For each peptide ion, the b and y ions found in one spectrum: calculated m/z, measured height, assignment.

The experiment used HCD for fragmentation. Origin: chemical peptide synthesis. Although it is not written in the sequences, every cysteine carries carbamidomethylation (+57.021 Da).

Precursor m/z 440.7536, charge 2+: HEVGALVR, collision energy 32
175.119 20 y1
267.109 54 b2
274.187 2 y2
366.177 5 b3
387.271 2 y3
423.199 1 b4
458.309 3 y4
494.236 3 b5
515.330 35 y5
607.320 6 b6
614.398 100 y6
706.388 2 b7
743.441 82 y7

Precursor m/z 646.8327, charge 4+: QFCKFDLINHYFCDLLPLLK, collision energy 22
147.113 5 y1
235.670 14 y4^2
260.197 5 y2
276.134 4 b2
292.213 5 y5^2
406.268 4 y7^2
470.223 7 b7^2
470.334 100 y4
486.283 5 y8^2
583.418 38 y5
630.276 19 b14^3
641.349 12 y10^2
667.971 7 b15^3
696.502 15 y6
705.666 5 b16^3
733.848 5 b11^2
766.900 9 y12^2
770.399 17 y18^3
807.382 10 b12^2
811.529 13 y7
819.422 8 y19^3
823.442 14 y13^2
879.984 5 y14^2
944.911 34 b14^2
971.559 7 y8
1001.453 31 b15^2
1118.628 5 y9

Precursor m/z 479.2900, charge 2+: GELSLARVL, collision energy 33
132.102 15 y1
187.071 33 b2
300.155 6 b3
387.187 4 b4
458.309 35 y4
571.393 36 y5
658.425 100 y6
727.410 5 b7
771.509 35 y7

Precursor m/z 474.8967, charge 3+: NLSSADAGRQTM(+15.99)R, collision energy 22
228.134 11 b2
315.166 1 b3
382.695 1 y6^2
418.214 3 y7^2
475.727 3 y8^2
511.246 3 y9^2
554.762 14 y10^2
598.278 100 y11^2
654.820 3 y12^2

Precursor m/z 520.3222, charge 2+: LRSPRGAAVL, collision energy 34
132.102 16 y1
231.170 5 y2
270.192 6 b2
305.693 4 b5^2
405.241 7 b8^2
454.775 15 b9^2
463.780 100 y9^2
683.420 11 y7
770.452 38 y8

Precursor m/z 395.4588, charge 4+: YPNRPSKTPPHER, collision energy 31
175.119 9 y1
221.114 3 y3^2
269.640 12 y4^2
304.162 7 y2
318.167 100 y5^2
350.189 3 y9^3
368.690 10 y6^2
440.237 12 y11^3
441.220 15 y3
472.588 59 y12^3
538.273 68 y4
635.326 73 y5
659.852 12 y11^2
736.374 8 y6

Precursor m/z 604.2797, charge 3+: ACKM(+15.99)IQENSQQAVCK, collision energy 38
147.113 36 y1
232.075 26 b2
307.143 100 y2
360.170 12 b3
406.212 32 y3
477.249 46 y4
507.205 19 b4
605.308 58 y5
620.289 19 b5
733.366 15 y6
820.398 28 y7

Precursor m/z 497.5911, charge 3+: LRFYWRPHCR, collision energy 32
175.119 67 y1
270.192 17 b2
285.134 30 y4^2
335.150 15 y2
456.224 12 y6^2
461.756 36 b6^2
472.209 13 y3
537.756 22 y7^2
569.261 100 y4
578.812 24 b8^2
580.324 23 b4
611.290 90 y8^2
658.827 7 b9^2
766.404 14 b5

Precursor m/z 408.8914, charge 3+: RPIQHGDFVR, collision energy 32
175.119 30 y1
248.156 1 b4^2
254.161 15 b2
274.187 5 y2
316.685 11 b5^2
345.196 5 b6^2
365.685 24 y6^2
367.245 36 b3
402.709 22 b7^2
421.256 48 y3
429.714 1 y7^2
476.243 5 b8^2
486.257 2 y8^2
495.304 86 b4
534.783 6 y9^2
536.283 21 y4
593.304 100 y5
632.363 1 b5
689.384 1 b6
730.363 25 y6
804.411 2 b7
858.422 6 y7
951.480 1 b8
971.506 1 y8
1068.558 2 y9

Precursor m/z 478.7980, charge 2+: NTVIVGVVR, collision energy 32
175.119 9 y1
216.098 30 b2
265.176 1 y5^2
274.187 3 y2
315.166 16 b3
321.719 1 y6^2
373.256 2 y3
428.250 3 b4
430.277 32 y4
529.346 59 y5
642.430 100 y6
741.498 62 y7
842.546 2 y8

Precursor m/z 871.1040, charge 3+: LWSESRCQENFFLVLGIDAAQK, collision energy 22
147.113 3 y1
300.171 5 b2
346.208 3 y3
417.246 6 y4
532.273 4 y5
588.759 5 b9^2
645.357 12 y6
645.780 9 b10^2
702.378 100 y7
719.314 32 b11^2
792.849 28 b12^2
815.462 44 y8
849.391 47 b13^2
898.925 32 b14^2
914.531 35 y9
955.467 10 b15^2
983.978 4 b16^2
1027.615 21 y10
1040.520 5 b17^2
1047.468 4 b8
1156.571 14 y20^2
1174.683 11 y11
1437.622 5 b11

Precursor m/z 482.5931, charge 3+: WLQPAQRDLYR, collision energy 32
175.119 14 y1
300.171 8 b2
338.182 3 y2
361.701 1 y5^2
425.730 2 y6^2
428.229 2 b3
451.266 18 y3
461.249 6 y7^2
509.775 100 y8^2
566.293 8 y4
573.804 65 y9^2
630.346 99 y10^2
1018.543 2 y8

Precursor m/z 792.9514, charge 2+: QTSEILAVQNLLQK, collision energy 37
147.113 69 y1
230.114 80 b2
275.171 61 y2
317.146 17 b3
388.255 78 y3
446.188 37 b4
501.340 38 y4
559.272 12 b5
615.382 59 y5
743.441 51 y6
842.509 66 y7
913.547 100 y8
1026.631 56 y9
1139.715 23 y10